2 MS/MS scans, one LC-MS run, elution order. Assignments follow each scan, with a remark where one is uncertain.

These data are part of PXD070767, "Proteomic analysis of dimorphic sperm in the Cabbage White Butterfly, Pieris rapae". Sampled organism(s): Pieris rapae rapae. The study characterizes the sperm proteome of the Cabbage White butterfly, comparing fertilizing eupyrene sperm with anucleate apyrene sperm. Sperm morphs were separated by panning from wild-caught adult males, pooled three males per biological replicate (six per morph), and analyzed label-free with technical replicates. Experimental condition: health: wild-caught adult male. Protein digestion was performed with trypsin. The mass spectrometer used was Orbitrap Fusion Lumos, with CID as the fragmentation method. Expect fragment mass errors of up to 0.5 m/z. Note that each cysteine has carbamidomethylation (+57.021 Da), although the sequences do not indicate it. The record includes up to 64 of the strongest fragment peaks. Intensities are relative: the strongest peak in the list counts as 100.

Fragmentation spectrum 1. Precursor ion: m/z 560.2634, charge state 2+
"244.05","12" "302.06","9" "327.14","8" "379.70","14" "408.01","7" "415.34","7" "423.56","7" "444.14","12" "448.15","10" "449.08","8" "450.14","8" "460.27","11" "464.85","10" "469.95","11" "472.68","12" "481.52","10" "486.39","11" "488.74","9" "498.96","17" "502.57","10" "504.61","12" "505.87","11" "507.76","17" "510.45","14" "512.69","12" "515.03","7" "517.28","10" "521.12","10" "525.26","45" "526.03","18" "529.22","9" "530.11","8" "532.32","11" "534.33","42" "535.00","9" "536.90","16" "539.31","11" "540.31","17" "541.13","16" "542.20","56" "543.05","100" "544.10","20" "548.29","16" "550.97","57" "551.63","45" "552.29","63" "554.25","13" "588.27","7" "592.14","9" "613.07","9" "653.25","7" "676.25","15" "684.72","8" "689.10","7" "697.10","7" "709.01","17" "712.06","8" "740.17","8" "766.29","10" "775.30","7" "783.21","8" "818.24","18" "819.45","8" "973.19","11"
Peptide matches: no confident match

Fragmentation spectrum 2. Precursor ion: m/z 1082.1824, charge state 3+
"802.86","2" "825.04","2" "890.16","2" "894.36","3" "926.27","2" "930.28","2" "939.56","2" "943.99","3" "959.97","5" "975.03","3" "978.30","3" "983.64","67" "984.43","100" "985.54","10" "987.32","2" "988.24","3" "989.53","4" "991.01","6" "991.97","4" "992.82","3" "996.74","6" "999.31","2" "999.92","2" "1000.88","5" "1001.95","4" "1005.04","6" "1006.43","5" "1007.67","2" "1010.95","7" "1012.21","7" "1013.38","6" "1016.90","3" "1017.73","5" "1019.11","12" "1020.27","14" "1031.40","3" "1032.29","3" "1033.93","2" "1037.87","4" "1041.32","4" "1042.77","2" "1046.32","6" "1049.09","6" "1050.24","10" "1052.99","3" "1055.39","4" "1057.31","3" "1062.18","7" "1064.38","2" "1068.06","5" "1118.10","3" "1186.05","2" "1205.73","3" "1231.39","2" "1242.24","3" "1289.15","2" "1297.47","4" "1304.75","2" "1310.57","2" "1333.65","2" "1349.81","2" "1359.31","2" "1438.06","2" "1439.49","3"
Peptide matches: unassigned